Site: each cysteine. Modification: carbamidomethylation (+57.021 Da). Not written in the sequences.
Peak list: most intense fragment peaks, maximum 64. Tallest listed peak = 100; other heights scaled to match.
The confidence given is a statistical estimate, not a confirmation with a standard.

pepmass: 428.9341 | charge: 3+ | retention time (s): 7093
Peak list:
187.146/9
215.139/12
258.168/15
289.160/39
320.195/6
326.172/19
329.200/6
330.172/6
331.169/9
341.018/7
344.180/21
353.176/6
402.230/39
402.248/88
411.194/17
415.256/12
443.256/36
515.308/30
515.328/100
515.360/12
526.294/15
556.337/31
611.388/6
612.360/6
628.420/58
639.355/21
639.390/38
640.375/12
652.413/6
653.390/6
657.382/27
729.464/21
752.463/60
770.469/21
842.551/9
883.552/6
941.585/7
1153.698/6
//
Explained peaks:
289.16: y2+ +NR
402.25: y3+ +L
515.33: y4+ +L
258.17: y4++
628.42: y5+ +I
729.46: y6+ +T
842.55: y7+ +I
215.14: b2+ +IT
344.18: b3+ +E
443.26: b4+ +V
556.34: b5+ +I
657.38: b6+ +T
770.47: b7+ +I
883.55: b8+ +L
611.39: y5-NH3+
1153.70: y10-H2O+
326.17: b3-H2O+
752.46: b7-H2O+
187.15: a2+
415.26: a4+
Ranked matches: {"ITEVITILLNR": "99%"}
Modified residues: none; Elemental formula: C58H105N15O17; Precursor error: -0.6 ppm; Share of listed intensity explained: 70%

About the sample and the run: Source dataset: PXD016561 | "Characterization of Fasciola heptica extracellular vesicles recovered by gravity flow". Species of origin: Fasciola hepatica. The peptides result from digestion with trypsin.